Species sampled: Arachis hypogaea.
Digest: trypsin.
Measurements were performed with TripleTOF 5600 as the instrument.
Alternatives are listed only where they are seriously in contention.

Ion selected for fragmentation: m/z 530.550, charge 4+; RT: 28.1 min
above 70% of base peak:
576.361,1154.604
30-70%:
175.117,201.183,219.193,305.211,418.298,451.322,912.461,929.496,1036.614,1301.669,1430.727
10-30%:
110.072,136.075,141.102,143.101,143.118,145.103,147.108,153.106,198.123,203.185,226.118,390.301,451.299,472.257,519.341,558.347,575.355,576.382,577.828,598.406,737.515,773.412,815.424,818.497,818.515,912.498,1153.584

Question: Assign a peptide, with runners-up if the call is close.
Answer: [+304.2054]-ITGIEFPQPGFRPAER [90%]

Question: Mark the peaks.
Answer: y1 (175.117), y4 (472.257), y8 (929.496), y10 (1154.604), y11 (1301.669), y12 (1430.727), b1 (418.298), b2 (519.341), b3 (576.361), b5 (818.497), y7-NH3 (815.424), y8-NH3 (912.461), b3-H2O (558.347), a1 (390.301), int PQ-CO (198.123), int PQ (226.118), whole tag (305.211)